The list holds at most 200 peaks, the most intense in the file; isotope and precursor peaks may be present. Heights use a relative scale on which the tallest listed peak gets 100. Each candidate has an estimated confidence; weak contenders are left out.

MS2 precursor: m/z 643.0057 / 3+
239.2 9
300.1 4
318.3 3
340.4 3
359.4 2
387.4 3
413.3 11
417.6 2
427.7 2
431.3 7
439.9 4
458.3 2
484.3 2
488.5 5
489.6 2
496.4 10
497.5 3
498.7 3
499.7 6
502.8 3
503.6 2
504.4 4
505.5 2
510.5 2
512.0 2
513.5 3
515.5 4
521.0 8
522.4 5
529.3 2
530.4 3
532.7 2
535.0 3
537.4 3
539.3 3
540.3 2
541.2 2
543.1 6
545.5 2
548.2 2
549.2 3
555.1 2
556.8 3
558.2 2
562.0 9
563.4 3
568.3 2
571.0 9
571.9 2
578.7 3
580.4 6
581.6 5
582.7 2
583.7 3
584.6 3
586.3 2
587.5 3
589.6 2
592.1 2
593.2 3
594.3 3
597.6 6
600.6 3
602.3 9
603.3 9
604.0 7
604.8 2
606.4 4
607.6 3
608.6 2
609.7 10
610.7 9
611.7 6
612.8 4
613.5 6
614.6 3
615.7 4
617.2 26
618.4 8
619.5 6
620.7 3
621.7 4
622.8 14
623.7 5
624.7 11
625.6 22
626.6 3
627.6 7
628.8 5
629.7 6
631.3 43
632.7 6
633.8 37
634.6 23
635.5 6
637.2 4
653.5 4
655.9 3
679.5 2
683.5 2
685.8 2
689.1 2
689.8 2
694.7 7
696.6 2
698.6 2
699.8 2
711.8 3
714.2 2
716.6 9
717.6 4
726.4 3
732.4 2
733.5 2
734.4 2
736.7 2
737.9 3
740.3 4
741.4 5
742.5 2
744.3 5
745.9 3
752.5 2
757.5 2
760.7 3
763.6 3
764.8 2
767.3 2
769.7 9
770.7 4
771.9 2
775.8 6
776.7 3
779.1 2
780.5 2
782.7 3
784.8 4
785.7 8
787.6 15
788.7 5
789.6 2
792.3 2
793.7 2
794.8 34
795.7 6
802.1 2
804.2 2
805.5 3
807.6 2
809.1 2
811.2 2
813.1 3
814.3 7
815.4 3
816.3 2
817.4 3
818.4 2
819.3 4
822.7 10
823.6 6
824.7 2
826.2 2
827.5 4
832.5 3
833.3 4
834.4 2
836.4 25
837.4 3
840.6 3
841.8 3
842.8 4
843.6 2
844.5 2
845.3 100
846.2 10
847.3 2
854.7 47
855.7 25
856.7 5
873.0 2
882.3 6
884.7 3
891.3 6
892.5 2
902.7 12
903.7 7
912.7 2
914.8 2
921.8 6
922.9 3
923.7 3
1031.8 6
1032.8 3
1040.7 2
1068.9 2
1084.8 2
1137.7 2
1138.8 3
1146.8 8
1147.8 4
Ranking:
  THTTVLKDEDAVEEIVK: 99%
PTMs: none
Molecular formula: C83H139N21O31
Calculated mass: 1925.9946 Da
Residues the ladder does not order: V5-L6, K7-E9, V12-E13, E14-K17
Fragment ions: b2 at 239.2, b3 at 340.4, a4 at 413.3, y4 at 488.5, y4+i at 489.6, y13³⁺ at 496.4, b10-H2O²⁺ at 562.0, b10²⁺ at 571.0, y16³⁺ at 609.7, a6 at 625.6, b6 at 653.5, y6 at 716.6, y6+i at 717.6, y7-H2O at 769.7, y7-H2O+i at 770.7, y7 at 787.6, y7+i at 788.7, y14²⁺ at 794.8, y15²⁺ at 845.3, y8 at 902.7, y8+i at 903.7

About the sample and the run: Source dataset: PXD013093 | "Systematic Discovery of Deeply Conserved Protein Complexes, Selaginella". Sample origin: Selaginella moellendorffii. Experimental condition: run type: fraction series; material: green tissue; extract: native protein extract, size exclusion chromatography; fraction: SEC fraction 23. Proteins were subjected to digestion with trypsin. Acquired on Orbitrap Fusion Lumos. Expect fragment mass errors of up to 0.5 m/z.